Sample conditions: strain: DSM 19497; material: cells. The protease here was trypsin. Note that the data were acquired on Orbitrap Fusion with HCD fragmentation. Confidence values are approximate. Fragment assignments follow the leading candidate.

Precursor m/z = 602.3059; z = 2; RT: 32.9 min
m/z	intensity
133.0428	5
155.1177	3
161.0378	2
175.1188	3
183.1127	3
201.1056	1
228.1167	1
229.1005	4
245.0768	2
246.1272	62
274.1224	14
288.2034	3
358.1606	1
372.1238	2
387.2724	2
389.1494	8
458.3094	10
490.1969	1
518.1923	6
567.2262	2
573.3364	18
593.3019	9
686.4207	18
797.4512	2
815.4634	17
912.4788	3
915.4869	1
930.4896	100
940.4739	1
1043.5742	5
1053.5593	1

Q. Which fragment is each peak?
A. 175.12 [y1], 288.20 [y2], 387.27 [y3], 458.31 [y4], 573.34 [y5], 686.42 [y6], 815.46 [y7], 930.49 [y8], 1043.57 [y9], 274.12 [b2], 389.15 [b3], 518.19 [b4], 797.45 [y7-H2O], 912.48 [y8-H2O], 133.04 [a1], 246.13 [a2], 490.20 [a4], 593.30 [prec-H2O²⁺], 245.08 [int(DQ(+0.98))], 358.16 [int(IDQ(+0.98))]

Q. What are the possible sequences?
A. {"C(+57.02)IDQ(+0.98)LDAVIR": "99%"}